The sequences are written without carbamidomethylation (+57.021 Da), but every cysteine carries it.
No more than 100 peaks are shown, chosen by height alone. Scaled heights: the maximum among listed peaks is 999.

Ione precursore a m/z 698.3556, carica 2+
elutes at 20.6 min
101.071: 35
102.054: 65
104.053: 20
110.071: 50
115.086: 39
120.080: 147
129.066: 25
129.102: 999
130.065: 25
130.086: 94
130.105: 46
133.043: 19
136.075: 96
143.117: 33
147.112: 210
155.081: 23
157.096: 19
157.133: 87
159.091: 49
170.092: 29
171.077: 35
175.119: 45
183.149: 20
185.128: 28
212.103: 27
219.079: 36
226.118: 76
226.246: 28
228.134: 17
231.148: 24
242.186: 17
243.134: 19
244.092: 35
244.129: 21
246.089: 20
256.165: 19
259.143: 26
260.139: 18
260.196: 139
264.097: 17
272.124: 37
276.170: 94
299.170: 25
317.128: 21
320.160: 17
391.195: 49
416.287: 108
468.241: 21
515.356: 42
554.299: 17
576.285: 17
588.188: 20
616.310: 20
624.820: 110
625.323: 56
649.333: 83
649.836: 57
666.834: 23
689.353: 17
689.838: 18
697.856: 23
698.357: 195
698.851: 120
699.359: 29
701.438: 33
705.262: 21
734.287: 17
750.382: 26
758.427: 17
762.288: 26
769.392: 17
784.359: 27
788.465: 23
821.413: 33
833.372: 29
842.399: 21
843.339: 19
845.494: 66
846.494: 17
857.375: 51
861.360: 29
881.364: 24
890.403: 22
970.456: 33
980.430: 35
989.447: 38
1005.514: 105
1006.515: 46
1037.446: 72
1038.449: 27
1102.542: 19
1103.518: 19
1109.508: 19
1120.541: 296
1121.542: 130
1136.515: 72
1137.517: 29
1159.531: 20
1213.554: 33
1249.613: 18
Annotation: 120.080 [F immonium]; 129.102 [y1-H2O]; 130.086 [y1-NH3]; 130.105 [y1-H2O 13C]; 133.043 [C(cam) immonium]; 147.112 [y1]; 159.091 [W immonium]; 242.186 [y2-H2O]; 256.165 [internal VGV]; 259.143 [b2-NH3]; 260.196 [y2]; 276.170 [b2]; 391.195 [b3]; 416.287 [y4]; 515.356 [y5]; 624.820 [y11^2+]; 625.323 [y11^2+ 13C]; 689.353 [prec-H2O^2+]; 689.838 [prec-NH3^2+]; 698.357 [prec^2+]; 701.438 [y6]; 788.465 [y7]; 845.494 [y8]; 846.494 [y8 13C]; 881.364 [b7]; 980.430 [b8]; 1005.514 [y9]; 1006.515 [y9 13C]; 1037.446 [b9]; 1038.449 [b9 13C]; 1102.542 [y10-H2O]; 1103.518 [y10-NH3]; 1120.541 [y10]; 1121.542 [y10 13C]; 1136.515 [b10]; 1137.517 [b10 13C]; 1249.613 [b11]
Likeliest peptide: FKDCGSWVGVIK
Confidence: 0.99
Next best: none
Calculated monoisotopic mass: 1394.7017 Da; Error: -3.6 ppm; Share of listed intensity explained: 63%; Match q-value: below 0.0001; Observed mass: 1394.697 Da

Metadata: The enzyme used for digestion was trypsin. Data were collected on Orbitrap Exploris 480.